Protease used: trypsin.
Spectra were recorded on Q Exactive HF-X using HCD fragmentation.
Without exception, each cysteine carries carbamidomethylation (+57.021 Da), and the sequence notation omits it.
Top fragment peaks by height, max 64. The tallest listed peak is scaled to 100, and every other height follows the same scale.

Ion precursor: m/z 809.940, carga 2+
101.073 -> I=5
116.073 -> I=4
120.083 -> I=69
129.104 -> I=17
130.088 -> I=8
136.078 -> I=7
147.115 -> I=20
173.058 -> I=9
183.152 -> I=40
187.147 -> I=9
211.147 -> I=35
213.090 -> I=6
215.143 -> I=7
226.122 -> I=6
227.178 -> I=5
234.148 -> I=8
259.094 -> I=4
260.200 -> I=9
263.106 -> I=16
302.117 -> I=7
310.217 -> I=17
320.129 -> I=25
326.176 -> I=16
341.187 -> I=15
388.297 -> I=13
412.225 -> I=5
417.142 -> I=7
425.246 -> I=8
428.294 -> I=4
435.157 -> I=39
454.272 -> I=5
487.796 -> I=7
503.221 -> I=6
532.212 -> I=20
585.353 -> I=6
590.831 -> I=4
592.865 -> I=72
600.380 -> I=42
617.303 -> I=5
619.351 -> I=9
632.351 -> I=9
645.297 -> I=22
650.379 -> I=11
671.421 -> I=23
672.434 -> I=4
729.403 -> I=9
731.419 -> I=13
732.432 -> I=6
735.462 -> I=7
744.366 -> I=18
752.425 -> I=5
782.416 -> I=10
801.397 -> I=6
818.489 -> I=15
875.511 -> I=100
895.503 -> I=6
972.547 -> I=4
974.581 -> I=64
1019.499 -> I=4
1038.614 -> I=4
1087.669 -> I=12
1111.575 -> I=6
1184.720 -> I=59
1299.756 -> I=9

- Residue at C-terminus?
  Lysine, written K.

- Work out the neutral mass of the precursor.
  Evaluating 2 × (m/z − 1.00728) gives 1617.865 Da.

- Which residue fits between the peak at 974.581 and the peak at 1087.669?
  The match is leucine or isoleucine (L/I): gap 113.088, residue mass 113.084.

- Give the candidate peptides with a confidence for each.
  DGFDPIVGFAPDKLK
Assignment confidence: 99%
Could also be: none

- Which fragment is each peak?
  imm(F) 120.083, y1-H2O 129.104, y1-NH3 130.088, y1 147.115, b2 173.058, internal PI-CO 183.152, internal PI 211.147, internal DP 213.090, y2 260.200, internal FD 263.106, b3-H2O 302.117, internal PIV 310.217, b3 320.129, internal DPI 326.176, internal PDK 341.187, y3 388.297, internal APDK 412.225, internal DPIV 425.246, b4 435.157, internal PDKL 454.272, y9 2+ 487.796, b5 532.212, internal PIVGFA 585.353, y11 2+ 592.865, y5 600.380, a6 617.303, b6 645.297, y12 2+ 650.379, y6 671.421, b7 744.366, y14 2+ 752.425, b8 801.397, y7 818.489, y8 875.511, y9 974.581, b10 1019.499, y10 1087.669, y11 1184.720, y12 1299.756
Likely also present: KFDAAVVANADNTSELYSQAVSK (3+), giving y2 234.148, y6 619.351, b6 632.351, b7 731.419, y7 782.416, y8 895.503, y10 1111.575